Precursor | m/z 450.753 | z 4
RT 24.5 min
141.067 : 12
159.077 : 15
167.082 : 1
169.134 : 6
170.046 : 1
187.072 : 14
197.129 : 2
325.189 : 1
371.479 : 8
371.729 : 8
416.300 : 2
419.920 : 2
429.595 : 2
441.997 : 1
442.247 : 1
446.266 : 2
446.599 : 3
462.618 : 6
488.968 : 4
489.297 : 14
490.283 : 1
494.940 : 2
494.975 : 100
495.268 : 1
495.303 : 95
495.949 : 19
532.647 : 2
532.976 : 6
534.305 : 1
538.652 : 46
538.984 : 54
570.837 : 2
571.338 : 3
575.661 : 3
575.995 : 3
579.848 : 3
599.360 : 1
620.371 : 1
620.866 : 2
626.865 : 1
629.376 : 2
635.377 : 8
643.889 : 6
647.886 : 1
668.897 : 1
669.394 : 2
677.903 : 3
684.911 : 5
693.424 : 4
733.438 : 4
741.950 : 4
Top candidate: GEMPVQLTSRREIRK
Confidence: 90%
Elemental formula: C75H134N26O23S | Calculated monoisotopic mass: 1798.9836 Da | Bonds covered: 5 of 14 | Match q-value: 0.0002 | Observed mass: 1798.983 Da
Assigned peaks:
a2: 159.077
PV-CO internal: 169.134
b2: 187.072
PV internal: 197.129
PVQ internal: 325.189
y12⁴⁺: 371.479
y12⁴⁺+i: 371.729
y3: 416.300
y10³⁺: 429.595
y11³⁺: 462.618
y13³⁺: 538.652
y13³⁺+i: 538.984
y10-NH3²⁺: 635.377
y10²⁺: 643.889
y11-NH3²⁺: 684.911
y11²⁺: 693.424
y12-NH3²⁺: 733.438
y12²⁺: 741.950

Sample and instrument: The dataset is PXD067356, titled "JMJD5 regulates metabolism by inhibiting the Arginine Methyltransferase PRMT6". The study covers Homo sapiens and Mus musculus. Proteins were subjected to digestion with trypsin. MS/MS on Orbitrap Fusion Lumos, fragmentation by HCD.